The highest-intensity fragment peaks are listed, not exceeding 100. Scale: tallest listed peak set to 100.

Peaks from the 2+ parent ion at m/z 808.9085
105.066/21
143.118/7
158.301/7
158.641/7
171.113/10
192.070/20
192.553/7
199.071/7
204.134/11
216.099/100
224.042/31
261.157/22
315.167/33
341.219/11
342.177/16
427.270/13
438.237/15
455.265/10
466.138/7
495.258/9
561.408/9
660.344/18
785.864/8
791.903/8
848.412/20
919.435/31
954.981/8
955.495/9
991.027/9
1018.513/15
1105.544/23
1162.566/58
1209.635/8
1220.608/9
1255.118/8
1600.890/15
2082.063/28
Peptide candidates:
1. GLGNIGSVAGMPVMEGK (confident, 99%)
Modifications: none
Calculated mass: 1615.8062 Da
Precursor mass error: -2.3 ppm
Matched intensity: 45%
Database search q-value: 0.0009
Organism: Bacillus subtilis
Measured neutral mass: 1615.802 Da
Order not shown by the fragments: G1-L2, G3-N4, G10-M11, P12-E15, G16-K17
Peak labels:
ion	m/z
a2+	143.118
b2+	171.113
y2+	204.134
y3-H2O+	315.167
b4+	342.177
a5+	427.270
b5-NH3+	438.237
b5+	455.265
b6-NH3+	495.258
y6+	660.344
y8+	848.412
y9+	919.435
y10+	1018.513
y11+	1105.544
y12+	1162.566

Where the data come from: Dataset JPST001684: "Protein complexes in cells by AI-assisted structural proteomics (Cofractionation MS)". organism=Bacillus subtilis subsp. subtilis str. 168. Experimental condition: strain: 168. The protease used was trypsin. Spectra from Q Exactive.